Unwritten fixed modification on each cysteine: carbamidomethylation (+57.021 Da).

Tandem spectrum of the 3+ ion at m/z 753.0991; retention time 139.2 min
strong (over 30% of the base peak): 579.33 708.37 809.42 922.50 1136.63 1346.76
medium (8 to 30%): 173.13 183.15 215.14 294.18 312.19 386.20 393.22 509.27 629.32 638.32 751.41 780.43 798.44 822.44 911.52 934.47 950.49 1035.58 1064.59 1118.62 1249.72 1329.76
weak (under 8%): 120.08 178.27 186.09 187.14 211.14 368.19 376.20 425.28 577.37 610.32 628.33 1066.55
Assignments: 393.22 y3 | 579.33 y5 | 708.37 y6 | 809.42 y7 | 922.50 y8 | 1035.58 y9 | 1136.63 y10 | 1249.72 y11 | 1346.76 y12 | 386.20 b4 | 628.33 b6 | 798.44 b8 | 911.52 b9 | 376.20 y3-NH3 | 1118.62 y10-H2O | 368.19 b4-H2O | 610.32 b6-H2O | 780.43 b8-H2O | 173.13 a2 | 183.15 internal IP-CO | 186.09 internal NA | 187.14 internal LT-CO | 211.14 internal IP | 215.14 internal LT | 294.18 internal PLT-H2O | 312.19 internal PLT | 425.28 internal IPLT | 120.08 imm F
Likeliest peptide: SINALELGIPLTIITESVFAR
Certainty: 99%
Modified residues: none | Molecular formula: C103H173N25O31 | Monoisotopic mass: 2256.2729 Da | Explained intensity: 81% | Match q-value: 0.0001 | Protein match: 6-phosphogluconate dehydrogenase, decarboxylating (gnd, Q931R3) | Location: 266-286 | Observed mass: 2256.275 Da | Cleavage: one end was not made by the enzyme | Stretches of unproven order: S1-A4, L5-E6, L7-G8, S17-V18, F19-R21

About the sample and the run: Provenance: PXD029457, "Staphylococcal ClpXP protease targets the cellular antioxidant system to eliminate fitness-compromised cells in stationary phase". The sample was prepared from Staphylococcus aureus. Digestion of the proteins employed trypsin. For these measurements the instrument was Orbitrap Fusion Lumos.